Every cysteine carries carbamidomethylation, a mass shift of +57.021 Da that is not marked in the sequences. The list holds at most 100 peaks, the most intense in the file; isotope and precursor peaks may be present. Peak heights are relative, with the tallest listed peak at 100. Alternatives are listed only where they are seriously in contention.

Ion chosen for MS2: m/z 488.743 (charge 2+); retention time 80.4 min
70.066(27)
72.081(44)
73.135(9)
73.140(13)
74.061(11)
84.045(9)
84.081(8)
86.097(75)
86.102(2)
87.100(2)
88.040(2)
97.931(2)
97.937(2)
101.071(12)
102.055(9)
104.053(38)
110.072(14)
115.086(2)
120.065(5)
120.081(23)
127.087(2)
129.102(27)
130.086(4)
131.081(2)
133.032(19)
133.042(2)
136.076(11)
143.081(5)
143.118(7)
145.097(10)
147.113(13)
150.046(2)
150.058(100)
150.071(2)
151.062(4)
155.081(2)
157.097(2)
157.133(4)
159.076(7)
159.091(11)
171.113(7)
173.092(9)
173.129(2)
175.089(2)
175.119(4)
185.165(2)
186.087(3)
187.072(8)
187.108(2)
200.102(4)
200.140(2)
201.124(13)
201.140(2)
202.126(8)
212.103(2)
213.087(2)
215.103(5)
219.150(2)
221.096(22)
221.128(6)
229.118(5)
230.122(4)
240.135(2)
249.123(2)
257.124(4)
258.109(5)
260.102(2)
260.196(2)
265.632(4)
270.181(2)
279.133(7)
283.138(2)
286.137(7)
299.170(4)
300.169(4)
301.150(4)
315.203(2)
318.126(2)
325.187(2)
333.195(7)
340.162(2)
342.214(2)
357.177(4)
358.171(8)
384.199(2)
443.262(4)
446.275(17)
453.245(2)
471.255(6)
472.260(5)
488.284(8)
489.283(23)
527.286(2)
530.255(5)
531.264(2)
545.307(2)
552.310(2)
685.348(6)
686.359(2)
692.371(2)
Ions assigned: V immonium = 72.081, a_1 = 74.061, Q-NH3 immonium = 84.045, L/I immonium = 86.097, L/I immonium 13C = 87.100, D immonium = 88.040, Q immonium = 101.071, M immonium = 104.053, internal AA-CO = 115.086, internal AA = 143.081, internal GI-CO = 143.118, a_2 = 145.097, y_1 = 150.058, y_1 13C = 151.062, b_2-H2O = 155.081, internal DA-CO = 159.076, internal GI = 171.113, b_2 = 173.092, internal QG = 186.087, internal DA = 187.072, internal VD-CO = 187.108, internal AQ = 200.102, internal VD = 215.103, y_2 = 221.096, internal AQG = 257.124, internal DAA = 258.109, internal GIV = 270.181, b_3-H2O = 283.138, internal VDA = 286.137, internal QGI = 299.170, b_3 = 301.150, b_4-H2O = 340.162, internal VDAA = 357.177, b_4 = 358.171, a_5 = 443.262, b_5-H2O = 453.245, b_5 = 471.255, b_6-H2O = 552.310, b_7 = 685.348
Peptide call: TAQGIVDAAM, probability 0.99
PTMs: none
Theoretical neutral mass: 975.4695 Da
Protein's organism: Nematostella vectensis
Observed mass: 975.471 Da
Peptide ends: one end was not made by the enzyme
Order not shown by the fragments: T1-A2, V6-D7

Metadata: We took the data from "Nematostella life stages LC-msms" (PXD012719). Sample from Nematostella vectensis. Digestion protease: trypsin. MS2 spectra: HCD, acquired on Q Exactive.